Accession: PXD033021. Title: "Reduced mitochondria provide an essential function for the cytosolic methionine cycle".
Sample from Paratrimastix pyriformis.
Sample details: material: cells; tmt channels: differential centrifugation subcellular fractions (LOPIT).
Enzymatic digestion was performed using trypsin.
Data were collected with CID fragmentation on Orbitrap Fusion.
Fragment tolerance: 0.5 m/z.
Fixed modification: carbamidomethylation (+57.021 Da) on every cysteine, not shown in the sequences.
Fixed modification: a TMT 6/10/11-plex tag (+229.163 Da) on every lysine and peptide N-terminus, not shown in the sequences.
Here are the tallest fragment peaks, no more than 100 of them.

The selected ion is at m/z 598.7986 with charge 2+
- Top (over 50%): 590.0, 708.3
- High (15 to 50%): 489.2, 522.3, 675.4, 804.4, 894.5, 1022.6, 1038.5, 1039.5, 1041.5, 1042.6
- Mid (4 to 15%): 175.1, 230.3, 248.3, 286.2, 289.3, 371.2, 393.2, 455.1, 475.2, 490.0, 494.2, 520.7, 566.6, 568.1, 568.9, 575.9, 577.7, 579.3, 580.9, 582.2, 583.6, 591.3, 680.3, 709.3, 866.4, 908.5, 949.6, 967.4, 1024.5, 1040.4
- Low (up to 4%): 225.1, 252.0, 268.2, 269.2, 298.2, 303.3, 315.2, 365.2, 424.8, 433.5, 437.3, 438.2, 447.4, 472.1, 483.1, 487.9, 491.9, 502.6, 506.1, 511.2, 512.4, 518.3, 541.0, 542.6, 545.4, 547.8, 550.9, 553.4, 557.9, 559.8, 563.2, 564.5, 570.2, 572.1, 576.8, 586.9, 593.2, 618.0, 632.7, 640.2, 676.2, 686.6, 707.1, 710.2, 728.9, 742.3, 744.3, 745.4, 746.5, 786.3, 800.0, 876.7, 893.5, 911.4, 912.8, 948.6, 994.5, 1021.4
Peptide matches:
1) YEGEWQR, confident, 99%
PTMs: only the fixed ones
Chemical formula: C51[13C]4H78N13[15N]O16
Cleavages seen: 6 of 6
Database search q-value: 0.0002
Protein match: Rho-GAP domain-containing protein (PAPYR_4921, A0ABQ8ULJ9)
Species: Paratrimastix pyriformis
Neutral mass: 1195.583 Da
Order taken from the database: none
Peak labels:
* 175.1 = y1
* 286.2 = y2-NH3
* 365.2 = a1
* 393.2 = b1
* 489.2 = y3
* 494.2 = a2
* 522.3 = b2
* 579.3 = b3
* 590.0 = prec-H2O 2+
* 675.4 = y5
* 676.2 = y5 iso1
* 708.3 = b4
* 709.3 = b4 iso1
* 804.4 = y6
* 894.5 = b5
* 994.5 = a6
* 1022.6 = b6